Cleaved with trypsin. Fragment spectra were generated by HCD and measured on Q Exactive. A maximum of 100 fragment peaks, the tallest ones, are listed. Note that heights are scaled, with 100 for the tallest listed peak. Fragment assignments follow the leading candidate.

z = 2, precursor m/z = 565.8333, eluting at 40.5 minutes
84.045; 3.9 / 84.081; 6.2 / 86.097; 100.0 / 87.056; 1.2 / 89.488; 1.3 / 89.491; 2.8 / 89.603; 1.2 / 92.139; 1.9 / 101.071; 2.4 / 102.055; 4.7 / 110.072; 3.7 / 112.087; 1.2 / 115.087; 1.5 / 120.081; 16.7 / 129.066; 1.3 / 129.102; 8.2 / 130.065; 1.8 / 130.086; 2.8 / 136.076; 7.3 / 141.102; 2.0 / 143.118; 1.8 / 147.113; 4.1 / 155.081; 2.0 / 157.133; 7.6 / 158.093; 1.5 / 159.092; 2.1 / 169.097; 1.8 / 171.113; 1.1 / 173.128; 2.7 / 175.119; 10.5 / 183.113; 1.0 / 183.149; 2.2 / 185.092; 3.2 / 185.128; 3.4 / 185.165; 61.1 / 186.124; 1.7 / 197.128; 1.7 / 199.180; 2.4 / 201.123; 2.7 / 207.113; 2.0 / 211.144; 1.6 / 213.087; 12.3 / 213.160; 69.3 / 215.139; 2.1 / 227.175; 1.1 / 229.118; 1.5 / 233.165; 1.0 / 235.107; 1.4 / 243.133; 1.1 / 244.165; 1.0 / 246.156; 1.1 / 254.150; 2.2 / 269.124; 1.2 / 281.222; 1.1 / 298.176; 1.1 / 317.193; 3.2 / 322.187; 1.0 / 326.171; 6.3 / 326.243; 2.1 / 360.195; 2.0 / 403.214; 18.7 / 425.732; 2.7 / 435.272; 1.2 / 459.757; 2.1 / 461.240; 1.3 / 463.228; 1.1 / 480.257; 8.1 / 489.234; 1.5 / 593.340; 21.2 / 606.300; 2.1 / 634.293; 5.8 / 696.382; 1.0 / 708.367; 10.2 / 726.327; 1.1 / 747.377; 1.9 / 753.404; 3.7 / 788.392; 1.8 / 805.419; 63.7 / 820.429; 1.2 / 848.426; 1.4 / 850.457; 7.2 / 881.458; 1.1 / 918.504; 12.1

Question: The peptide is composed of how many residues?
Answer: The peptide has 10 residues.

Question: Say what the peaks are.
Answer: immonium L/I (86.097) | immonium R-NH3 (112.087) | immonium Y (136.076) | y1-NH3 (158.093) | y1 (175.119) | internal IP-CO (183.149) | internal PD-CO (185.092) | a2 (185.165) | internal II-CO (199.180) | internal DI-CO (201.123) | internal IP (211.144) | internal PD (213.087) | b2 (213.160) | internal II (227.175) | internal DI (229.118) | y2 (246.156) | y3 (317.193) | internal IPD (326.171) | b3 (326.243) | y7++ (403.214) | y8++ (459.757) | y4-NH3 (463.228) | y4 (480.257) | internal PDIY (489.234) | y5 (593.340) | y6 (708.367) | y7-NH3 (788.392) | y7 (805.419) | y8 (918.504)

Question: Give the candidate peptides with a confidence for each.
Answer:
#1 VIIPDIYAAR - firm
Looks chimeric with: SFRNEITPGNFIFR/3 at m/z 566.63, with b2 (235.107) | y2 (322.187) | y3 (435.272) | b5 (634.293) | y5 (696.382) | b6 (747.377) | y6 (753.404) | b7 (848.426) | y7 (850.457)